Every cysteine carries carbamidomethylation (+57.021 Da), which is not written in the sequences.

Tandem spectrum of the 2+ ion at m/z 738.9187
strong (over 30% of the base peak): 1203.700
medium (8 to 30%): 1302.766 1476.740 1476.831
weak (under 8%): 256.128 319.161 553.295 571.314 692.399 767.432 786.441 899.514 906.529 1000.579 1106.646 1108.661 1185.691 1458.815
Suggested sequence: SSVPTVK(hib)LFIDGK [0.90]
Modifications: hydroxyisobutyrylation on K7 | Elemental formula: C68H113N15O21 | Monoisotopic mass: 1475.8235 Da | Precursor mass error: -0.5 ppm | Share of listed intensity explained: 85% | Backbone bonds with an ion: 6 of 12 | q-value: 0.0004
Labelled peaks:
* 256.128 = b_3-H2O
* 319.161 = y_3
* 553.295 = b_6-H2O
* 571.314 = b_6
* 692.399 = y_6
* 767.432 = b_7-H2O
* 906.529 = y_7
* 1106.646 = y_9
* 1185.691 = y_10-H2O
* 1203.700 = y_10
* 1302.766 = y_11
* 1476.831 = prec

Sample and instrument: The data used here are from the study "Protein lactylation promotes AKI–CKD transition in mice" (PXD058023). This sample is of Mus musculus origin. Recorded for this sample: material: kidney. The peptides result from digestion with trypsin. Acquisition was done on timsTOF Pro. Where isotope peaks gave a fragment's charge, it was converted to its singly charged m/z.